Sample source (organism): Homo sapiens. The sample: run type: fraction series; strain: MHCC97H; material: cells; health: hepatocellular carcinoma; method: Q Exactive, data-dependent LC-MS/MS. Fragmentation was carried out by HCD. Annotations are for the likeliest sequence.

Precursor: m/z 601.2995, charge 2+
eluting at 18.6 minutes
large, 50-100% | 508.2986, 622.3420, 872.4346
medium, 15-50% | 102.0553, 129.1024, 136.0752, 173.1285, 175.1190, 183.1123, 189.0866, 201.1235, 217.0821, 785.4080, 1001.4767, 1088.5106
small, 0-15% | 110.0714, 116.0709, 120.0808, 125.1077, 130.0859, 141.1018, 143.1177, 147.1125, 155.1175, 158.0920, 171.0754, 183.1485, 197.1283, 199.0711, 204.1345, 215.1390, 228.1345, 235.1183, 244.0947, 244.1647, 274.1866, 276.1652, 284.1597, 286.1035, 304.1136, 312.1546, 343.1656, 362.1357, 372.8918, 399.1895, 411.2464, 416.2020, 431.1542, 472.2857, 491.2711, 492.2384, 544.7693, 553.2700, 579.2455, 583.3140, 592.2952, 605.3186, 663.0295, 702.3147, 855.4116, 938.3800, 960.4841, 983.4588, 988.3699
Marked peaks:
175.12 → y1 +R
274.19 → y2 +V
411.25 → y3 +H
508.30 → y4 +P
622.34 → y5 +N
785.41 → y6 +Y
872.43 → y7 +S
1001.48 → y8 +E
1088.51 → y9 +S
201.12 → b2 +LS
158.09 → y1-NH3
491.27 → y4-NH3
605.32 → y5-NH3
855.41 → y7-NH3
492.24 → y8-H2O++
183.11 → b2-H2O
312.15 → b3-H2O
399.19 → b4-H2O
173.13 → a2
592.30 → precursor-H2O++
189.09 → internal SE-CO
199.07 → internal SE-H2O
217.08 → internal SE
235.12 → internal PH
286.10 → internal SES-H2O
304.11 → internal SES
102.06 → imm E
110.07 → imm H
136.08 → imm Y
Peptide: LSESYNPHVR (confidence 99%)
Modifications: none | Calculated monoisotopic mass: 1200.5887 Da | Backbone bonds with an ion: 9 of 9 | Organism: Homo sapiens | Precursor neutral mass: 1200.584 Da